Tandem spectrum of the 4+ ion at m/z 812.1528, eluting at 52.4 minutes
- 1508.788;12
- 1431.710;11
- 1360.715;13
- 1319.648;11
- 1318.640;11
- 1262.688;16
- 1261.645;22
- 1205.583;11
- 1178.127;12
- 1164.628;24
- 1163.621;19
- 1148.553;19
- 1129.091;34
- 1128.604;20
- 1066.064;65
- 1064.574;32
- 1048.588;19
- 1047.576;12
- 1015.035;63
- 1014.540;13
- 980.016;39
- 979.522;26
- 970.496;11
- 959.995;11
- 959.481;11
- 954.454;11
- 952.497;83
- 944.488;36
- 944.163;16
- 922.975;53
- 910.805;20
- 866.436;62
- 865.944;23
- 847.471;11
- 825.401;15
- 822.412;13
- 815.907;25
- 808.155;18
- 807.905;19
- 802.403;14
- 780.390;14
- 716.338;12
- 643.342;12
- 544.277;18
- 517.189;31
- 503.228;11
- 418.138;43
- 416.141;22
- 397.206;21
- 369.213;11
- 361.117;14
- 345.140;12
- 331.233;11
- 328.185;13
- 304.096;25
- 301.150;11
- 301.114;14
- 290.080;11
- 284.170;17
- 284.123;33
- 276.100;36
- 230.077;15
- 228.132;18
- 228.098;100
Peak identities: {"284.170": "y2 +HK", "825.401": "y7", "954.454": "y8 +Q[Deamidated]", "1318.640": "y11 +NHL", "1431.710": "y12 +I", "780.390": "y13(2+) +Q", "815.907": "y14(2+) +A", "544.277": "y14(3+)", "866.436": "y15(2+) +T", "922.975": "y16(2+) +L", "979.522": "y17(2+) +L", "1015.035": "y18(2+) +A", "1064.574": "y19(2+) +V", "1128.604": "y20(2+) +Q", "1178.127": "y21(2+) +V", "944.163": "y26(3+)", "301.114": "b3 +DAN", "416.141": "b4 +D", "517.189": "b5 +T", "970.496": "y17-18(2+)", "807.905": "precursor-17(4+)", "301.150": "internal TAQ", "808.155": "precursor-17(4+) iso1", "980.016": "y17(2+) iso1", "1319.648": "y11 iso1"}
Putative peptide: DANDTGSTEVQVALLTAQINHLQ[Deamidated]GHFAEHK (prob. 70%); else DANDTGSTEVQVALLTAQIN[Deamidated]HLQGHFAEHK (prob. 25%)
The peaks do not settle the modification site.

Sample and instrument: Experimental condition: method: data-dependent acquisition. Protease used: trypsin. How were the ions fragmented? By HCD.